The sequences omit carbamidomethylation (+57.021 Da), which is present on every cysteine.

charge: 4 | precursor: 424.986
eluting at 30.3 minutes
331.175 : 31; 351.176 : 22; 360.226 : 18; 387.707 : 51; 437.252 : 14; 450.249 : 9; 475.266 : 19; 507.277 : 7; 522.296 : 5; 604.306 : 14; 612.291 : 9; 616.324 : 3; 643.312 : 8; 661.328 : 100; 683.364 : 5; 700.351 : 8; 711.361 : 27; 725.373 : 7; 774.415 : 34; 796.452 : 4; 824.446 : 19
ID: VNHVGFGLVLGEDGKR
Probability: 0.99
Not ruled out: none found
PTMs: none
Formula: C75H121N23O22
Calculated monoisotopic mass: 1695.9057 Da
Intensity explained: 78%
Bond coverage: 10 of 15
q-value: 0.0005
Stretches of unproven order: V1-H3, D13-R16
Peak annotations:
331.175 : 31 (unassigned); 351.176 : 22 (b3); 360.226 : 18 (unassigned); 387.707 : 51 (y7^2); 437.252 : 14 (unassigned); 450.249 : 9 (b4); 475.266 : 19 (y4); 507.277 : 7 (b5); 522.296 : 5 (y10^2); 604.306 : 14 (y5); 612.291 : 9 (unassigned); 616.324 : 3 (unassigned); 643.312 : 8 (y6-H2O); 661.328 : 100 (y6); 683.364 : 5 (a7); 700.351 : 8 (unassigned); 711.361 : 27 (b7); 725.373 : 7 (unassigned); 774.415 : 34 (y7); 796.452 : 4 (a8); 824.446 : 19 (b8)

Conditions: The sample is from Arabidopsis thaliana. Experimental condition: strain: Col-0; time: 2.5 weeks growth; medium: soil, 16 hour photoperiod. enzyme=trypsin. What were the spectra measured on? Q Exactive.